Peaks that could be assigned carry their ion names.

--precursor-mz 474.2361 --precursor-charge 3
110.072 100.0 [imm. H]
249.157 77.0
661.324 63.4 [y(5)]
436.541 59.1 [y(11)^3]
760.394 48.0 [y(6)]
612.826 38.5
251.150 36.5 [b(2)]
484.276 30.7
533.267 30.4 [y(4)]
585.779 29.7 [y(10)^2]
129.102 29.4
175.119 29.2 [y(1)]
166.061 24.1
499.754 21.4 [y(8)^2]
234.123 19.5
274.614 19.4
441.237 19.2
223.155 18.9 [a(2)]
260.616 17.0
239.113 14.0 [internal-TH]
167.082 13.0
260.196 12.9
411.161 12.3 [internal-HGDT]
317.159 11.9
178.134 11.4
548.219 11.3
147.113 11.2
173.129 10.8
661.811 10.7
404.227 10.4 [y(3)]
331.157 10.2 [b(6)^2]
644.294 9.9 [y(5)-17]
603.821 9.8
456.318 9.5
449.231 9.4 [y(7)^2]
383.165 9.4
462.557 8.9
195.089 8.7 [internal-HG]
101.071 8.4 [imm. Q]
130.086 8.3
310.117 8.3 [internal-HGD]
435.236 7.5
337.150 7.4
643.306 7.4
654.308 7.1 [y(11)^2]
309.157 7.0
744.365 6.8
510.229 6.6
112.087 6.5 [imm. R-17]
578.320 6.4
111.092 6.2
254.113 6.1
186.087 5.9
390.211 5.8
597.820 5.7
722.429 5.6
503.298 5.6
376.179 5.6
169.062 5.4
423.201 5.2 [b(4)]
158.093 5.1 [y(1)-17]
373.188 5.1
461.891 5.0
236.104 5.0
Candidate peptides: {"LHGDTHVQEQTR": "99%"}
Modified residues: none; Chemical formula: C58H93N21O21; Bond coverage: 9 of 11; Organism: Homo sapiens; Measured neutral mass: 1419.686 Da; Order not fixed by the main ion series: G3-D4, Q10-T11

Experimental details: The sample was obtained from Homo sapiens. The fragments were produced by HCD.